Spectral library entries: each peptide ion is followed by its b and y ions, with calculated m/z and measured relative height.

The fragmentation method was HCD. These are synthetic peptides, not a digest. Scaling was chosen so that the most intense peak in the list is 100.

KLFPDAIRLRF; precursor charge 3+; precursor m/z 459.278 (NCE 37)
166.0863 4 y1
218.1394 1 y3^2
242.1863 3 b2
296.1899 1 y4^2
322.1874 2 y2
352.7319 1 y5^2
388.2505 59 y6^2
389.2547 5 b3
435.2714 5 y3
445.7640 5 y7^2
471.2820 1 b8^2
494.2903 100 y8^2
527.8240 1 b9^2
567.8246 49 y9^2
591.3726 1 y4
601.3344 1 b5
624.3666 27 y10^2
672.3715 1 b6
704.4566 1 y5
775.4937 1 y6
785.4556 1 b7
890.5207 1 y7
987.5734 4 y8
1134.6418 1 y9

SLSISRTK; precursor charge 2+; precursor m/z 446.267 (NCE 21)
147.1128 8 y1
201.1234 42 b2
248.1605 2 y2
288.1554 11 b3
302.6925 1 y5^2
346.2085 48 y6^2
402.7505 7 y7^2
404.2616 2 y3
491.2936 23 y4
604.3777 15 y5
644.3726 2 b6
691.4097 100 y6
745.4203 3 b7

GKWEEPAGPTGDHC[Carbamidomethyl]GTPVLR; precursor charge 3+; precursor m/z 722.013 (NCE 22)
175.1190 3 y1
186.1237 22 b2
372.2030 10 b3
470.2451 8 y8^2
484.3242 3 y4
501.2456 9 b4
556.2693 2 y10^2
613.2778 2 b12^2
630.2882 22 b5
642.3933 5 y6
655.3195 5 y12^2
681.8073 5 b13^2
683.8303 11 y13^2
719.3488 4 y14^2
761.8226 3 b14^2
767.8752 100 y15^2
798.3781 3 b7
802.4240 5 y7
832.3965 18 y16^2
840.8572 3 b16^2
855.3995 3 b8
896.9178 28 y17^2
938.9178 2 b18^2
989.9575 56 y18^2
995.4598 3 b19^2
1225.5483 2 b12

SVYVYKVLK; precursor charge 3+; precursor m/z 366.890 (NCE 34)
147.1128 51 y1
187.1077 27 b2
260.1969 49 y2
325.7154 3 y5^2
350.1711 5 b3
359.2653 53 y3
375.2496 6 y6^2
420.2367 1 b7^2
456.7813 6 y7^2
487.3603 31 y4
650.4236 100 y5
749.4920 34 y6
912.5553 3 y7

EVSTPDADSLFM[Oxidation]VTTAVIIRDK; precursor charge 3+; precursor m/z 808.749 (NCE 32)
147.1128 19 y1
229.1183 35 b2
316.1503 10 b3
458.2847 8 y8^2
531.3250 14 y4
644.4090 27 y5
705.3947 11 y12^2
743.4774 21 y6
805.4528 14 y14^2
814.5145 20 y7
862.9662 9 y15^2
898.4847 21 y16^2
915.5622 31 y8
955.9982 20 y17^2
1004.5246 100 y18^2
1016.6099 38 y9
1055.0485 9 y19^2
1098.5645 20 y20^2
1115.6783 25 y10
1262.7137 15 y11
1409.7821 13 y12

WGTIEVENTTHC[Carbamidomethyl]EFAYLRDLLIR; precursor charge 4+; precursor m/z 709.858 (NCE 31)
175.1190 21 y1
345.1557 39 b3
569.2996 15 y13^3
674.6790 28 y16^3
717.6932 50 y17^3
750.7161 77 y18^3
784.9163 44 y12^2
793.7302 100 y19^3
831.4249 45 y20^3
853.4458 60 y13^2
865.1075 22 y21^3
884.1146 34 y22^3
903.9696 45 y14^2
954.4935 42 y15^2
1011.5149 51 y16^2
1076.0363 82 y17^2
1125.5704 52 y18^2
1190.0917 28 y19^2

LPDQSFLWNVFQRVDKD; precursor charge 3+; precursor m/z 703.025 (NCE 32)
134.0448 31 y1
211.1441 17 b2
262.1397 34 y2
326.1711 17 b3
560.7909 14 y9^2
653.8306 42 y10^2
688.3301 39 b6
710.3726 19 y11^2
760.3948 34 y6
783.9068 20 y12^2
801.4141 25 b7
827.4229 23 y13^2
891.4521 42 y14^2
907.4632 100 y7
948.9656 64 y15^2
987.5153 18 b16^2
997.4919 37 y16^2
1006.5316 31 y8
1101.5364 22 b9
1120.5746 60 y9
1306.6538 20 y10